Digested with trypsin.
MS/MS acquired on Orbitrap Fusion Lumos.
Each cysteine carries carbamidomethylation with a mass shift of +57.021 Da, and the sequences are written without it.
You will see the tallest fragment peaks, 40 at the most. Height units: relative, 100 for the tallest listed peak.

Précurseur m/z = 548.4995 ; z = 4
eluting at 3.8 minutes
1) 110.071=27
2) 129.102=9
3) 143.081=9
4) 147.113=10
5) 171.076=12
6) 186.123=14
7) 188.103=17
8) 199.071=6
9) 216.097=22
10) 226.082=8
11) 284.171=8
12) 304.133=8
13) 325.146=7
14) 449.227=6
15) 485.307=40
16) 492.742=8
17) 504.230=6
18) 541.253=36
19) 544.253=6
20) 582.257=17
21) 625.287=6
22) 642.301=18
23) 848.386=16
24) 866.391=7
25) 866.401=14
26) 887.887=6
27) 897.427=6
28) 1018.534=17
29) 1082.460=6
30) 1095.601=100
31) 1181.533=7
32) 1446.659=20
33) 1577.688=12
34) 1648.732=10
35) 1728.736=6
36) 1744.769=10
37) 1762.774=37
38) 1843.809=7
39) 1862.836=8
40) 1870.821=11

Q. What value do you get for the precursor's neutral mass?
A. With 1.00728 as the proton mass, (m/z − 1.00728) × 4 = 2189.969 Da.

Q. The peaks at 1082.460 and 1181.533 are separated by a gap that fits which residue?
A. Subtraction gives 99.073, which matches the residue mass of valine (V) (99.068).

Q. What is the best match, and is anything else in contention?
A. NTNVNAMHQVTDSHTPCHK - confident

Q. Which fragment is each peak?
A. 147.113 (y(1)); 284.171 (y(2)); 541.253 (y(4)); 642.301 (y(5)); 866.391 (y(7)); 1082.460 (y(9)); 1181.533 (y(10)); 1446.659 (y(12)); 1577.688 (y(13)); 1648.732 (y(14)); 1762.774 (y(15)); 216.097 (b(2)); 129.102 (y(1)-H2O); 848.386 (y(7)-H2O); 1744.769 (y(15)-H2O); 199.071 (b(2)-NH3); 188.103 (a(2)); 110.071 (imm. H)

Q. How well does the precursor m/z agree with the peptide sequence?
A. The deviation from the calculated m/z of 548.4996 is -0.3 ppm.

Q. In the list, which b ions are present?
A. b2.